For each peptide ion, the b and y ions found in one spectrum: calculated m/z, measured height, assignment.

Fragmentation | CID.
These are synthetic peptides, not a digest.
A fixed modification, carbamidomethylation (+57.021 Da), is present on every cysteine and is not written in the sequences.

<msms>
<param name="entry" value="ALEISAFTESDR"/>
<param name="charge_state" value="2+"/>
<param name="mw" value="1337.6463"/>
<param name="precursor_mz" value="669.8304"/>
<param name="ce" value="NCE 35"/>
<mz>290.146 314.171 377.178 413.190 427.255 456.707 506.221 514.287 577.770 585.324 607.268 634.312 732.393 754.337 825.374 833.440 912.406 962.483 1025.490 1049.515 1154.532 1164.542</mz>
<ab>6 26 17 1 22 3 31 22 24 35 55 10 26 94 57 18 100 11 38 8 20 4</ab>
<assignment>"y2" "b3" "y3" "y7 2+" "b4" "y8 2+" "y4" "b5" "y10 2+" "b6" "y5" "y11 2+" "b7" "y6" "y7" "b8" "y8" "b9" "y9" "b10" "y10" "b11"</assignment>
</msms>

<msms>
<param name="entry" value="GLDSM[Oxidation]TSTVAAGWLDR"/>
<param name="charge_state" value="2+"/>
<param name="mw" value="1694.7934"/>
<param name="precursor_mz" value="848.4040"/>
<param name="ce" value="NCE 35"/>
<mz>290.146 373.172 403.230 520.207 588.804 589.309 621.255 646.331 662.322 705.838 708.287 717.368 763.351 788.405 809.335 819.893 887.473 908.403 979.440 988.521 1050.477 1075.553 1107.499 1176.601 1293.578 1323.636 1406.662 1410.668 1521.689</mz>
<ab>4 2 20 5 3 16 5 65 7 6 5 50 6 100 7 35 22 22 14 22 19 21 6 24 12 4 7 2 6</ab>
<assignment>"y2" "b4" "y3" "b5" "y11 2+" "y4" "b6" "y5" "y12 2+" "y13 2+" "b7" "y6" "y14 2+" "y7" "b8" "y15 2+" "y8" "b9" "b10" "y9" "b11" "y10" "b12" "y11" "b13" "y12" "b14" "y13" "b15"</assignment>
</msms>

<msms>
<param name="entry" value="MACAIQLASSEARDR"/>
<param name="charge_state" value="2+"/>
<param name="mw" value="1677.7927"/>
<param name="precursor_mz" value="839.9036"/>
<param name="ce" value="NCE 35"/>
<mz>290.146 363.116 410.699 434.153 446.247 502.760 517.284 547.237 566.789 623.331 646.327 658.849 675.295 695.334 733.359 738.865 752.848 774.383 788.379 820.391 859.416 891.428 946.448 1004.512 1033.480 1132.571 1162.523 1233.560 1245.655 1316.692 1389.661 1504.688</mz>
<ab>6 25 2 26 1 8 16 16 9 7 11 19 18 4 9 24 4 10 17 10 8 9 7 8 2 8 3 2 3 3 9 100</ab>
<assignment>"y2" "b3" "y7 2+" "b4" "y3" "y9 2+" "y4" "b5" "y10 2+" "y11 2+" "y5" "y12 2+" "b6" "b13 2+" "y6" "y13 2+" "b14 2+" "y14 2+" "b7" "y7" "b8" "y8" "b9" "y9" "b10" "y10" "b11" "b12" "y11" "y12" "b13" "b14"</assignment>
</msms>

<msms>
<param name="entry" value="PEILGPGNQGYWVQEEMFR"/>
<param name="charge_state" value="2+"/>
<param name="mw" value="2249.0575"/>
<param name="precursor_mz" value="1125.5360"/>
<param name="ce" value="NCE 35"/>
<mz>322.187 340.187 453.228 510.292 582.270 607.345 664.366 672.806 711.313 778.409 822.367 839.372 870.894 899.404 906.468 938.440 955.946 963.489 1012.488 1077.010 1287.583 1312.632 1344.604 1411.700 1472.663 1539.759 1586.706 1643.727 1668.802 1740.780 1797.844 1910.885 1928.885</mz>
<ab>2 12 25 9 25 3 4 1 27 9 15 61 75 100 14 48 80 2 31 1 15 11 72 20 27 8 11 6 6 60 62 7 2</ab>
<assignment>"y2" "b3" "y3" "b5" "y4" "b6" "b7" "y10 2+" "y5" "b8" "y13 2+" "y6" "y14 2+" "y15 2+" "b9" "y7" "y16 2+" "b10" "y17 2+" "y18 2+" "y9" "b12" "y10" "b13" "y11" "b14" "y12" "y13" "b15" "y14" "b16" "y16" "b17"</assignment>
</msms>

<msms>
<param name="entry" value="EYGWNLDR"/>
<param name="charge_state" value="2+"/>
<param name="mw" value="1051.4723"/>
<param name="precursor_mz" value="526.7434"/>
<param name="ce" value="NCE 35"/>
<mz>175.119 290.146 293.113 352.180 380.690 403.230 517.273 703.352 760.374</mz>
<ab>4 23 3 3 6 19 100 4 17</ab>
<assignment>"y1" "y2" "b2" "y5 2+" "y6 2+" "y3" "y4" "y5" "y6"</assignment>
</msms>

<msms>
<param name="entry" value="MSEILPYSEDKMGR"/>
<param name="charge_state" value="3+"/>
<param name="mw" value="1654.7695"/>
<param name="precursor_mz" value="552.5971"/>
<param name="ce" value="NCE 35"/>
<mz>219.080 348.122 411.692 461.206 491.276 493.224 541.750 574.291 598.292 606.303 654.834 719.356 735.345 762.872 822.377 834.407 1082.494</mz>
<ab>8 6 20 8 2 2 34 6 54 4 44 87 1 100 18 16 2</ab>
<assignment>"b2" "b3" "y7 2+" "b4" "y4" "y8 2+" "y9 2+" "b5" "y10 2+" "y5" "y11 2+" "y12 2+" "y6" "y13 2+" "y7" "b7" "y9"</assignment>
</msms>

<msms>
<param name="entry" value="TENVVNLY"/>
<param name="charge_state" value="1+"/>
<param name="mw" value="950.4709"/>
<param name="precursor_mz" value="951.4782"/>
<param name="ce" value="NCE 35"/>
<mz>345.140 409.208 444.209 508.277 543.277 607.345 657.320 770.404</mz>
<ab>2 1 8 4 18 1 13 100</ab>
<assignment>"b3" "y3" "b4" "y4" "b5" "y5" "b6" "b7"</assignment>
</msms>

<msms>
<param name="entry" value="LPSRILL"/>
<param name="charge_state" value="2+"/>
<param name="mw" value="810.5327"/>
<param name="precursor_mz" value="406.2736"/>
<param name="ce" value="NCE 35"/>
<mz>132.102 211.144 227.642 245.186 284.184 340.726 349.732 454.277 567.361 601.403 680.445 698.456</mz>
<ab>4 5 2 3 5 35 100 2 9 23 16 20</ab>
<assignment>"y1" "b2" "b4 2+" "y2" "b5 2+" "b6 2+" "y6 2+" "b4" "b5" "y5" "b6" "y6"</assignment>
</msms>

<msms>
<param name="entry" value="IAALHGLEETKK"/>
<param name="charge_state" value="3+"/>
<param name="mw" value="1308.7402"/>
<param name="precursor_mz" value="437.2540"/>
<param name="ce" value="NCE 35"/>
<mz>185.128 376.255 471.256 527.798 563.330 598.835 804.446</mz>
<ab>7 2 5 3 100 38 1</ab>
<assignment>"b2" "y3" "y8 2+" "y9 2+" "b6" "y11 2+" "y7"</assignment>
</msms>

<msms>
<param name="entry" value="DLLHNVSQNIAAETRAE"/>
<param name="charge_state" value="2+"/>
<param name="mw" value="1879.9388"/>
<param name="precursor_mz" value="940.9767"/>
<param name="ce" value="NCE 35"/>
<mz>375.199 476.246 479.261 551.778 593.304 595.294 605.289 676.326 692.373 747.363 753.881 770.379 779.405 826.921 831.932 860.447 867.450 883.463 907.463 974.490 1021.506 1102.549 1134.590 1189.581 1205.627 1276.664 1288.649 1402.692 1405.707 1506.755 1539.751</mz>
<ab>4 35 15 1 23 1 24 36 40 52 3 100 7 28 32 14 36 36 9 23 10 16 31 87 21 16 30 48 20 3 6</ab>
<assignment>"y3" "y4" "b4" "y10 2+" "b5" "y11 2+" "y5" "y6" "b6" "y7" "b14 2+" "y14 2+" "b7" "y15 2+" "b15 2+" "y8" "b16 2+" "y16 2+" "b8" "y9" "b9" "y10" "b10" "y11" "b11" "b12" "y12" "y13" "b13" "b14" "y14"</assignment>
</msms>

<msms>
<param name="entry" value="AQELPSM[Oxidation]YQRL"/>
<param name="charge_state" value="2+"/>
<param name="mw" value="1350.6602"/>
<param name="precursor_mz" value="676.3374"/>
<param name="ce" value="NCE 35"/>
<mz>200.103 288.203 329.146 416.262 442.230 455.726 512.268 539.282 576.790 579.325 610.790 626.314 640.819 726.360 773.350 813.392 910.445 936.413 1023.529 1064.472 1152.572</mz>
<ab>5 5 15 4 21 8 3 2 7 7 34 3 5 2 3 5 100 3 17 6 14</ab>
<assignment>"b2" "y2" "b3" "y3" "b4" "y7 2+" "y8 2+" "b5" "y9 2+" "y4" "b10 2+" "b6" "y10 2+" "y5" "b7" "y6" "y7" "b8" "y8" "b9" "y9"</assignment>
</msms>

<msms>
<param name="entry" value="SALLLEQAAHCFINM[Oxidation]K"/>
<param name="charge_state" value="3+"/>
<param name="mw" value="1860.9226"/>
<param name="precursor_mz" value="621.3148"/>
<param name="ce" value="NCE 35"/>
<mz>272.160 385.245 408.191 483.220 498.329 517.785 518.739 521.275 554.257 597.800 671.335 682.808 727.877 739.350 755.430 795.892 826.467 828.374 852.434 858.416 897.504</mz>
<ab>11 10 4 15 9 2 10 7 9 1 2 55 4 100 2 64 8 2 48 2 7</ab>
<assignment>"b3" "b4" "y3" "y7 2+" "b5" "b10 2+" "y8 2+" "y4" "y9 2+" "b11 2+" "b12 2+" "y11 2+" "b13 2+" "y12 2+" "b7" "y13 2+" "b8" "y6" "y14 2+" "b15 2+" "b9"</assignment>
</msms>